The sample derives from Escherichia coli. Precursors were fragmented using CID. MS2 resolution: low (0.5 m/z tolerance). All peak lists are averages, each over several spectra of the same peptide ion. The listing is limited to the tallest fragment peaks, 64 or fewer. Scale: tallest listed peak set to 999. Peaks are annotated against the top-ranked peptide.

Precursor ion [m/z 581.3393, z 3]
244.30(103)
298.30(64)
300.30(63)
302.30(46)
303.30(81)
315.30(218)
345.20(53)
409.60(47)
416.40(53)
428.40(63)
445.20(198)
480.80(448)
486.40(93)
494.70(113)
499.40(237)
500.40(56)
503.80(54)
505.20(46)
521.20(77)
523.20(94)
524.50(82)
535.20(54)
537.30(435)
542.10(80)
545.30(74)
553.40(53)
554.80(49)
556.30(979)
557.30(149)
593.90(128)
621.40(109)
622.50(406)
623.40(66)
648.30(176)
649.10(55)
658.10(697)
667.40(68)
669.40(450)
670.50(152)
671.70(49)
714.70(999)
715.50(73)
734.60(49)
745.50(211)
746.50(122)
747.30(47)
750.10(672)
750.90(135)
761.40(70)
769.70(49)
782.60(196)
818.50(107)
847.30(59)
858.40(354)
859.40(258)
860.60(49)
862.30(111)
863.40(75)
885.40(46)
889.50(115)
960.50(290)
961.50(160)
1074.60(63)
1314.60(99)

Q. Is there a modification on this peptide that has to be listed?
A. Yes. What should be reported: carbamidomethylation on C1.

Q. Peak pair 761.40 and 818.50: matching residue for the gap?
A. With a residue mass of 57.02, glycine (G) matches the gap of 57.10.

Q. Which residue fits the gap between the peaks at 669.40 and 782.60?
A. It works out to 113.20, which fits leucine or isoleucine (L/I) (residue mass 113.08).

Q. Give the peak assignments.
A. y2 +PK 244.30, y3 +A 315.30, y4 +I 428.40, y5 +A 499.40, y6 +G 556.30, y7 +I 669.40, y8 +L 782.60, b3 +C(cam)AL 345.20, b6 +FGV 648.30, b7 +L 761.40, b8 +G 818.50, b9 +A 889.50, b9++ 445.20, b10 +A 960.50, b10++ 480.80, b11++ +L 537.30, b12++ +I 593.90, b13++ +G 622.50, b14 +A 1314.60, b14++ 658.10, b15++ +I 714.70, b16++ +A 750.10, y5 13C 500.40, y6 13C 557.30, y7 13C 670.50, b10 13C 961.50

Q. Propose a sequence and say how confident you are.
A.
1. C(cam)ALFGVLGAALIGAIAPK (almost certain)

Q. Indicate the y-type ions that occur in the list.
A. y2, y3, y4, y5, y6, y7 and y8.

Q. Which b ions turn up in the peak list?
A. b3, b6, b7, b8, b9, b10, b11, b12, b13, b14, b15 and b16.

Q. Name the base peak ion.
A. m/z 714.70: b15++, the first 15 residues (CALFGVLGAALIGAI), charge 2+.